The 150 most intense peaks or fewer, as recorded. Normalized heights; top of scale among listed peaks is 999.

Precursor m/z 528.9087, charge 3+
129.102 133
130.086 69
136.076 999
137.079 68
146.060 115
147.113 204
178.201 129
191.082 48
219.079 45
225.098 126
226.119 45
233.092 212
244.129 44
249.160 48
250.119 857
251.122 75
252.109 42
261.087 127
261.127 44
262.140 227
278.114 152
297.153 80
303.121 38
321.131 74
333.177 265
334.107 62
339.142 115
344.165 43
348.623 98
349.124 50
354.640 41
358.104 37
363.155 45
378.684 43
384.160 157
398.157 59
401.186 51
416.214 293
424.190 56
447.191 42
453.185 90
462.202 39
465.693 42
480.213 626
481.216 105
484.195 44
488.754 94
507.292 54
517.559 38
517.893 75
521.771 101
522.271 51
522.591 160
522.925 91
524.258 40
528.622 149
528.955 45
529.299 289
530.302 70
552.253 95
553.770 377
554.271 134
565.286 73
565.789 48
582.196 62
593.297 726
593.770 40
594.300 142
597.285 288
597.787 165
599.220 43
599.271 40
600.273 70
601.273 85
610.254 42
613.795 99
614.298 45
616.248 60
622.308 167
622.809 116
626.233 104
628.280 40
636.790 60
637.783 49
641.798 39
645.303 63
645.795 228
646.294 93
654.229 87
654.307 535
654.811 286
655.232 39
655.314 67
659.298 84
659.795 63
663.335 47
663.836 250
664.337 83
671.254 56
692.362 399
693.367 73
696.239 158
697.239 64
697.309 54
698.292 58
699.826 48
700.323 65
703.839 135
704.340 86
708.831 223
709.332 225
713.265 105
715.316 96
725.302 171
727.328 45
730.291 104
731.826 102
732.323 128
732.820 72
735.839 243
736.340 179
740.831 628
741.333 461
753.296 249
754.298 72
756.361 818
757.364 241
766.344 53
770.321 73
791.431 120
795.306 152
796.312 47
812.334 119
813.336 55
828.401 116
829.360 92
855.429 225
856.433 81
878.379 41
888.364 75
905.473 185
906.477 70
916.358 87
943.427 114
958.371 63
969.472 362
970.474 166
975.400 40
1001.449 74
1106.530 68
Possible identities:
- NYNSHNVYIM(ox)ADK (prob. 99%)
PTMs: oxidation on M10 | Chemical formula: C68H101N19O23S | Bonds covered: 12 of 12 | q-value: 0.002 | Species: Aequorea victoria
What each peak is: 129.102 is y1-H2O, 130.086 is y1-NH3, 136.076 is imm(Y), 137.079 is imm(Y) 13C, 147.113 is y1, 219.079 is int. M(ox)A, 225.098 is int. SH, 244.129 is y2-H2O, 250.119 is a2, 251.122 is a2 13C, 252.109 is int. HN, 261.087 is b2-NH3, 261.127 is int. IM(ox), 262.140 is y2, 278.114 is b2, 297.153 is y5^2+, 321.131 is int. NSH-H2O, 333.177 is y3, 334.107 is int. M(ox)AD, 339.142 is int. NSH, 378.684 is y6^2+, 416.214 is y4-CH4SO, 424.190 is int. YIM(ox), 447.191 is int. IM(ox)AD, 453.185 is int. NSHN, 462.202 is y4-H2O, 480.213 is y4, 481.216 is y4 13C, 521.771 is y9-CH4SO^2+, 522.271 is y9-CH4SO^2+ 13C, 529.299 is y5-CH4SO, 530.302 is y5-CH4SO 13C, 553.770 is y9^2+, 554.271 is y9^2+ 13C, 565.286 is y10-CH4SO^2+, 565.789 is y10-CH4SO^2+ 13C, 593.297 is y5, 594.300 is y5 13C, 597.285 is y10^2+, 597.787 is y10^2+ 13C, 599.220 is b5-NH3, 616.248 is b5, 622.308 is y11-CH4SO^2+, 622.809 is y11-CH4SO^2+ 13C, 645.303 is y11-H2O^2+, 645.795 is y11-NH3^2+, 646.294 is y11-NH3^2+ 13C, 654.307 is y11^2+, 654.811 is y11^2+ 13C, 655.314 is y11^2+ 13C2, 692.362 is y6-CH4SO, 693.367 is y6-CH4SO 13C, 703.839 is y12-CH4SO^2+, 704.340 is y12-CH4SO^2+ 13C, 713.265 is b6-NH3, 727.328 is y12-NH3^2+, 730.291 is b6, 735.839 is y12^2+, 736.340 is y12^2+ 13C, 756.361 is y6, 757.364 is y6 13C, 791.431 is y7-CH4SO, 812.334 is b7-NH3, 813.336 is b7-NH3 13C, 829.360 is b7, 855.429 is y7, 856.433 is y7 13C, 905.473 is y8-CH4SO, 906.477 is y8-CH4SO 13C, 969.472 is y8, 970.474 is y8 13C, 975.400 is b8-NH3, 1106.530 is y9

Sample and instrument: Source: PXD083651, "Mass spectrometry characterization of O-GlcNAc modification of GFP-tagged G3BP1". The study covers Homo sapiens and Rattus norvegicus. Adenoviral EGFP-G3BP1 in H9c2 cells, GFP-Trap immunoprecipitation, SDS-PAGE, excised ~79 kDa doublet (bands a-b), in-gel trypsin digestion, C18 desalting; nanoLC on Orbitrap Fusion Lumos, data-dependent HCD-triggered EThcD (HexNAc oxonium ion triggered). Conditions of this sample: strain: H9c2; material: cardiomyoblast cells, GFP-Trap eluate gel band; genotype: overexpression of human EGFP-G3BP1 (adenovirus); dose: MOI 50; time: 24 h after transduction; medium: DMEM with 10% fetal bovine serum; extract: GFP-Trap pull-down, in-gel trypsin digest; fraction: gel bands a-b (~79 kDa doublet). The protease here was trypsin. The mass spectrometer used was Orbitrap Fusion Lumos, with HCD as the fragmentation method.